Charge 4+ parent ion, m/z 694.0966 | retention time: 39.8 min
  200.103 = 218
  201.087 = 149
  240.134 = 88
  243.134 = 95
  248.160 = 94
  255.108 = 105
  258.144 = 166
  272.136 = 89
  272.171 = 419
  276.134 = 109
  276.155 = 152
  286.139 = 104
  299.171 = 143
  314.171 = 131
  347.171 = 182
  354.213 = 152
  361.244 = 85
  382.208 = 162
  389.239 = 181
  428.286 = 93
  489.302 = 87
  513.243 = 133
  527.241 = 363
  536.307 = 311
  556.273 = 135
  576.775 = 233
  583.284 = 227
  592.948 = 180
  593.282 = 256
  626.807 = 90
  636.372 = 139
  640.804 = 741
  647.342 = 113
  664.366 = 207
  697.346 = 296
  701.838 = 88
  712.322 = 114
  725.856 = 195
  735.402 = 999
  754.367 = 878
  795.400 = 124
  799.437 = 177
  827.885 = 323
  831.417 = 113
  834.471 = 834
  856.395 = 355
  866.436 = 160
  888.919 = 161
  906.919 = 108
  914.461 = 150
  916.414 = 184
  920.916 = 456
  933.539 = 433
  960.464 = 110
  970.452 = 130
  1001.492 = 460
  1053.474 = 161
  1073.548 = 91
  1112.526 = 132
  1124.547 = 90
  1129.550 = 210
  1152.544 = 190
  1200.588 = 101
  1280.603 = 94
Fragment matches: y2 +EK = 276.16 | y3 +L = 389.24 | y4 +F = 536.31 | y5 +Q = 664.37 | y6 +A = 735.40 | y7 +V = 834.47 | y8 +V = 933.54 | b2 +DR = 272.14 | b5 +PVD = 583.28 | b6 +E = 712.32 | b8 +FG = 916.41 | b9 +H = 1053.47 | b9^2 = 527.24 | b10 +V = 1152.54 | b10^2 = 576.78 | b11 +Q = 1280.60 | b11^2 = 640.80 | b12^2 +L = 697.35 | b13^2 +G = 725.86 | b14^2 +G = 754.37 | b15^2 +M(ox) = 827.89 | b16^2 +G = 856.40 | b17^2 +E = 920.92 | b18^2 +V = 970.45 | y2-H2O = 258.14 | y5-NH3 = 647.34 | b2-NH3 = 255.11 | a10 = 1124.55 | internal AQ = 200.10 | internal LE = 243.13 | internal QF = 276.13 | internal GEV = 286.14 | internal QLG = 299.17 | internal AQF = 347.17
Leading candidate: DRPVDEFGHVQLGGM(ox)GEVVAQFLEK
Conf.: 99%
Modifications: oxidation on M15; Formula: C122H189N33O39S; Mass error: +1.1 ppm; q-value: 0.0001; Protein match: 6-phosphofructokinase 1 (Phosphofructokinase 1)(Phosphohexokinase 1) (ATP-PFK) (COPRO5265_0860, B5Y8V1)

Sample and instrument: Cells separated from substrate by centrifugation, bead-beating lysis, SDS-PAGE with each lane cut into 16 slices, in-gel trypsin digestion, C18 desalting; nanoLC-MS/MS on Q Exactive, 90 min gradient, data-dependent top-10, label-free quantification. Conditions of this sample: organism: SEM1b microbial consortium (Ruminiclostridium thermocellum, Coprothermobacter proteolyticus, Methanothermobacter thermautotrophicus and others); material: cells from culture; medium: spruce cellulose medium; time: 13 h. Protein cleavage by trypsin. Fragmentation: HCD; instrument: Q Exactive.